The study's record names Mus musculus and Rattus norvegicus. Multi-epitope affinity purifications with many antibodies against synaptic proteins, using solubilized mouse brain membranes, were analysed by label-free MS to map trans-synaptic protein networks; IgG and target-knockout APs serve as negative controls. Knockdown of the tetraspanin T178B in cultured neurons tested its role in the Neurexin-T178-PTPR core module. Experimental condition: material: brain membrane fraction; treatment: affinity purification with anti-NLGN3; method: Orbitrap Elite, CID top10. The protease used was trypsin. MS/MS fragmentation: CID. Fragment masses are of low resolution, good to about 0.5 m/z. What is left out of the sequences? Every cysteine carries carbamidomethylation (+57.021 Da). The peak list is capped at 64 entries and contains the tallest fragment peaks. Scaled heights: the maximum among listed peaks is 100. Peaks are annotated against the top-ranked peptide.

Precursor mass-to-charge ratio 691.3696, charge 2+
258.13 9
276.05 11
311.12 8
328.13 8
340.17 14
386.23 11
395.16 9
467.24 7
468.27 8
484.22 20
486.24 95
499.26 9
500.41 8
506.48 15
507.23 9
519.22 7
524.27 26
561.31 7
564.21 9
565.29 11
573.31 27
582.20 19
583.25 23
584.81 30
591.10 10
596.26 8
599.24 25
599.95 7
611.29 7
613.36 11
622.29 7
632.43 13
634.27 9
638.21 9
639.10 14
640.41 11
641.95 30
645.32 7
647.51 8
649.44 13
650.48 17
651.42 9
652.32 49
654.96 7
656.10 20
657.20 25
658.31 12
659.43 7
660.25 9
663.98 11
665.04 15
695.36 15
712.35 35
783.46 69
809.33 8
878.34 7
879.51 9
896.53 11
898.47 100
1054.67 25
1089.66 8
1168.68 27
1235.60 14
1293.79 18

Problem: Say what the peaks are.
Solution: {"y2": 276.05, "y4": 486.24, "y5": 573.31, "y7": 783.46, "y8": 898.47, "y9": 1054.67, "y10": 1168.68, "y10^2": 584.81, "y11^2": 641.95, "b3": 328.13, "b4": 484.22, "b5": 599.24, "b6": 712.35, "b7": 809.33, "b8": 896.53, "b11": 1235.60, "y2-18": 258.13, "y4-18": 468.27, "y6-18": 652.32, "b3-17": 311.12, "b4-17": 467.24, "b5-17": 582.20, "b6-17": 695.36, "b8-18": 878.34, "b10-17": 1089.66}

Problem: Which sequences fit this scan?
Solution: VNNK[Formyl]DLPSPIEK - 90%